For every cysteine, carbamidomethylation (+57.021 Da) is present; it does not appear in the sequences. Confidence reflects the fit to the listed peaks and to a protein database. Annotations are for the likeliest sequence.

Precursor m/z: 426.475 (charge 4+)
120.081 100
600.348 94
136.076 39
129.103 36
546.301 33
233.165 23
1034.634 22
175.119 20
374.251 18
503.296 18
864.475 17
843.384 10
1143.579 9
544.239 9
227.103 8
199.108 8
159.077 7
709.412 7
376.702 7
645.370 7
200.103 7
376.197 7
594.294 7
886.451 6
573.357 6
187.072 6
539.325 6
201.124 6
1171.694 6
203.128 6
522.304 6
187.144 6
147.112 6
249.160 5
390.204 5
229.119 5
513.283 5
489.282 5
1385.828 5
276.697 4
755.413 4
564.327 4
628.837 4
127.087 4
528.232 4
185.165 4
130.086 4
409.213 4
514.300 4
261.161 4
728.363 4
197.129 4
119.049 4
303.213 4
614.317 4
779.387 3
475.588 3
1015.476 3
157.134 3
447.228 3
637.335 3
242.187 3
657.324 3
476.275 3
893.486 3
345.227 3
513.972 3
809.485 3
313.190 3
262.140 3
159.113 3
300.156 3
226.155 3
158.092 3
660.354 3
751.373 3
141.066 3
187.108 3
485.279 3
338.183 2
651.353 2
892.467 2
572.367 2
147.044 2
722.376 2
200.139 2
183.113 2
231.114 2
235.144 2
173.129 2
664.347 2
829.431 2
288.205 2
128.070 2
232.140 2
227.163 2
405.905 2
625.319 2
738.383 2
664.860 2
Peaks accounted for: 120.081 -> Imm-F, 600.348 -> y5, 233.165 -> a2, 175.119 -> y1, 374.251 -> y3, 503.296 -> y4, 1143.579 -> y10, 628.837 -> y11^2, 261.161 -> b2, 303.213 -> y2, 1015.476 -> y9, 447.228 -> b4, 300.156 -> int. LDA, 158.092 -> y1-NH3, 485.279 -> y4-H2O, 664.347 -> y12^2, 829.431 -> y7
Top hit: FLDALKGENDPEAKR 99%
Modified residues: none
Elemental formula: C74H119N21O25
Bond coverage: 11 of 14
Observed mass: 1701.871 Da
Residues whose order the peaks leave open: F1-L2, G7-E8, N9-D10

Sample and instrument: Source species: Enterobacter cloacae. The sample: strain: ATCC 23355; material: cell lysate; extract: streptavidin enrichment of click-labelled proteins. The sample was digested using trypsin. Analysis was carried out on Q Exactive Plus. Note that fragments of known charge are reported as if singly charged.